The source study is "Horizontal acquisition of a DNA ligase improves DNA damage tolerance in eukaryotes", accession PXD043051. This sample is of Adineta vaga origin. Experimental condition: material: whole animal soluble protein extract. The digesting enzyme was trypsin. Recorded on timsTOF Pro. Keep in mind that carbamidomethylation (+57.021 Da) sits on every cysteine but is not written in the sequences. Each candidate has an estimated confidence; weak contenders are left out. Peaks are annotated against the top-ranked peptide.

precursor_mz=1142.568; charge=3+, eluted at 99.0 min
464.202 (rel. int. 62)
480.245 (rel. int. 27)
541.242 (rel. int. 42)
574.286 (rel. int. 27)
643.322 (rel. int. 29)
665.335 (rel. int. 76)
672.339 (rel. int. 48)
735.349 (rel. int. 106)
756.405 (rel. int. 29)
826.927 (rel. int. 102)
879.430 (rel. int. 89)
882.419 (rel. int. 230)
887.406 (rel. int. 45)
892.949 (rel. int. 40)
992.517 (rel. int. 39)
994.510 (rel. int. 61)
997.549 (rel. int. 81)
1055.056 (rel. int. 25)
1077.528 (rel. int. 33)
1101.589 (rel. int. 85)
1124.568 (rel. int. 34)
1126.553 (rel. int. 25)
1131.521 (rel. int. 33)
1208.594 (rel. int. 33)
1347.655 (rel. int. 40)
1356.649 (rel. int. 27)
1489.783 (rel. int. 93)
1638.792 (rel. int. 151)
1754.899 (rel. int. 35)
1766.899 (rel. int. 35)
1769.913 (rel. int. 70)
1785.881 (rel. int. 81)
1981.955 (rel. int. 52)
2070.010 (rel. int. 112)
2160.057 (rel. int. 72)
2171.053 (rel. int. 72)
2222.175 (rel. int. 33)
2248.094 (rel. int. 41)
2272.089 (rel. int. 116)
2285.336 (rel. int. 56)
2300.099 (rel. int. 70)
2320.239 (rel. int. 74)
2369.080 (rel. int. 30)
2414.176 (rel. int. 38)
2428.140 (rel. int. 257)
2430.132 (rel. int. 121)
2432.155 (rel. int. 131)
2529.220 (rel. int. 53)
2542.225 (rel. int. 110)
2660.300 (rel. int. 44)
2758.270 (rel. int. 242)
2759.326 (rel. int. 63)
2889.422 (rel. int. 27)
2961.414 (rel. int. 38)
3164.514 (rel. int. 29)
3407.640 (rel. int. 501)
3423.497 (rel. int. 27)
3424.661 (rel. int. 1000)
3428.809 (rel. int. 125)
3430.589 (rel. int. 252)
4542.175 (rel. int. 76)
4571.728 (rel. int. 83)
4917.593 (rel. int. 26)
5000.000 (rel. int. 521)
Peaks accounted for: 464.202 = y4, 735.349 = y7 +GTI, 882.419 = y8 +F, 1126.553 = y10 +MI, 1356.649 = y12 +TE, 887.406 = y16 2+, 1489.783 = b14, 826.927 = b15 2+ +Y, 2070.010 = b19, 2171.053 = b20 +T, 2300.099 = b21 +E, 3164.514 = b29, 1981.955 = b18-NH3, 1077.528 = b20-NH3 2+
Putative peptide: TSAGIRPIDFLGNFYMTNATEMIFGTIDSDK
ID confidence: 0.90
Modified residues: none | Chemical formula: C152H233N37O49S2 | Matched intensity: 16% | Bond coverage: 9 of 30 | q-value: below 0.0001 | Precursor neutral mass: 3424.682 Da | Order taken from the database: T1-F14, M16-A19, M22-I23, G25-I27, D28-S29, D30-K31
Looks chimeric with: YHVSGVIQLPYAEISEPFESWIDVQAGFSR (3+), giving 643.322 = b6, 665.335 = y6, 756.405 = b7, 879.430 = y8, 992.517 = y9, 997.549 = b9, 1638.792 = y14, 2160.057 = b19, 2428.140 = y21